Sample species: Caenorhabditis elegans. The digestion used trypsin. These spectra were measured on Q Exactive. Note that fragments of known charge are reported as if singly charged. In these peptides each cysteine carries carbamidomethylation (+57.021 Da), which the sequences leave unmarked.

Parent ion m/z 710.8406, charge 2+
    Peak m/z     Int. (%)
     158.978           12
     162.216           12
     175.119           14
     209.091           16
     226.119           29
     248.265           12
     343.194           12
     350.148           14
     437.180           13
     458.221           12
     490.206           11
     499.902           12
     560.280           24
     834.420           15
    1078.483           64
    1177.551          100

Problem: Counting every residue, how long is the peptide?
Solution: Residue count: 11.

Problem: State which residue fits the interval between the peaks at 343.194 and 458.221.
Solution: The gap amounts to 115.027; the matching residue is aspartate (D) at residue mass 115.027.

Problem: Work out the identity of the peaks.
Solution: 175.119 y1; 226.119 b2-18; 343.194 b3; 458.221 b4; 834.420 y6; 1078.483 y8; 1177.551 y9

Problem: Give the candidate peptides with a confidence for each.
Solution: DKVDEYYYGIR (prob. 0.99)

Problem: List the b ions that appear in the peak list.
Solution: b3 and b4.

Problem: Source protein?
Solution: Ryanodine receptor (unc-68, A0A2C9C3E8), residues 1551 to 1561 (not unique: other genes encoding it, 1).